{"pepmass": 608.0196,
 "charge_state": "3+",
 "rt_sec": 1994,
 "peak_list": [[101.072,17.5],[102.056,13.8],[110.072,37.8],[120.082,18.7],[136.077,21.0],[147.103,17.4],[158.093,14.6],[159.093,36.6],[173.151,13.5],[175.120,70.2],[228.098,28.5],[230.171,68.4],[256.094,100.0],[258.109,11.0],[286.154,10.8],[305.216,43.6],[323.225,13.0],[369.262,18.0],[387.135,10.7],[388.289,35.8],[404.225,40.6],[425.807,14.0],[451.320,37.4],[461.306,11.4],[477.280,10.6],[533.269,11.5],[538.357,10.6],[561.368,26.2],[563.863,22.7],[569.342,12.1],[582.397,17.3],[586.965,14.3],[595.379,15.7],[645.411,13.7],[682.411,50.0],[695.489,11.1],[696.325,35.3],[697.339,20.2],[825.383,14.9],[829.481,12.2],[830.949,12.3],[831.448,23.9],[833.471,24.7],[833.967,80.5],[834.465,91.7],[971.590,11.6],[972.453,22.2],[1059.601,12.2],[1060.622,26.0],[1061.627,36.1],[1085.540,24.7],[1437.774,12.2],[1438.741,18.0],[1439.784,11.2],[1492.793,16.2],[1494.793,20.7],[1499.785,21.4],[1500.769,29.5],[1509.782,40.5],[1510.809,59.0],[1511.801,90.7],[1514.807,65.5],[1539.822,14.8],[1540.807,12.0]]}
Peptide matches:
#1 (tmtpro)-K(tmtpro)IFEYETQR, almost certain
Calculated monoisotopic mass: 1821.0282 Da
Matched intensity: 23%
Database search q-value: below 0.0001
Protein's organism: Mus musculus
Precursor neutral mass: 1821.037 Da
Order taken from the database: T7-Q8
Labelled peaks: immonium Q = 101.07 | immonium E = 102.06 | immonium F = 120.08 | immonium Y = 136.08 | y1-NH3 = 158.09 | y1 = 175.12 | y2-NH3 = 286.15 | cleaved tag = 305.22 | b1++ = 369.26 | y3 = 404.23 | b2++ = 425.81 | y4 = 533.27 | b4++ = 563.86 | y5 = 696.33 | y6 = 825.38 | y7 = 972.45 | y8 = 1085.54

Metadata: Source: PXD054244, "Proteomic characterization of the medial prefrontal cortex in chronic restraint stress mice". organism=Mus musculus. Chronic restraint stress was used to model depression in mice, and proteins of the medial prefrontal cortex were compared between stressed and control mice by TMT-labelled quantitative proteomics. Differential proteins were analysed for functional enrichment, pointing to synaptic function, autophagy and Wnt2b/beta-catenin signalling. Recorded for this sample: material: medial prefrontal cortex. Protease used: trypsin. Acquisition instrument: Orbitrap Fusion Lumos.